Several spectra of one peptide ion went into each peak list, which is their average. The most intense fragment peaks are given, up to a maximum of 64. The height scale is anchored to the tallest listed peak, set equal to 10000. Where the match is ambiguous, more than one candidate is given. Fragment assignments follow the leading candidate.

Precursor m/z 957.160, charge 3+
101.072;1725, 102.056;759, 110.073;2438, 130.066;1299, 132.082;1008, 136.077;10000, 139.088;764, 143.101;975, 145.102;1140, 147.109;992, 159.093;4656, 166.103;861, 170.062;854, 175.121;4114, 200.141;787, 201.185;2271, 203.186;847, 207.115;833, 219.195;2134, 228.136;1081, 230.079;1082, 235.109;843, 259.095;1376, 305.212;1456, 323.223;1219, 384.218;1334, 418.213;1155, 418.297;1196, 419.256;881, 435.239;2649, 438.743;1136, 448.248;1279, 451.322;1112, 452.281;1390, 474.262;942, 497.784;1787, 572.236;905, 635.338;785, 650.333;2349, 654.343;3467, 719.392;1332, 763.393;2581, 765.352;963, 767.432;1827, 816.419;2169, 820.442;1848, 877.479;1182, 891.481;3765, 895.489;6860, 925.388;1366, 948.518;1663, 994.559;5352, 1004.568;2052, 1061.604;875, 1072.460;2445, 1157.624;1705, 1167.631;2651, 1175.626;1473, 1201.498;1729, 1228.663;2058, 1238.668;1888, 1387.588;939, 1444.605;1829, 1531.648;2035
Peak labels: {"136.077": "Y immonium", "175.121": "y1", "891.481": "y8", "1167.631": "y10", "763.393": "b4", "1004.568": "y9", "1238.668": "y11", "820.442": "y7", "101.072": "Q immonium", "1157.624": "b8-H2O", "1175.626": "b8", "305.212": "whole tag", "719.392": "y6", "230.079": "DGG internal", "419.256": "b1", "635.338": "b3", "102.056": "E immonium"}
Best candidate: [iTRAQ8plex]-NESQLALDGGDNLAYIATSMVNLR
Chance of being right: 90%
PTMs: an iTRAQ 8-plex tag on the N-terminus | Matched intensity: 33% | Source protein: Peptide chain release factor RF3 (prfC, P0A7I4) | Residues: 489-512 | Organism: Escherichia coli | Stretches of unproven order: E2-S3, L5-D8, G9-L13, S19-L23

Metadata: Organism of origin: Escherichia coli. Fragmentation by HCD.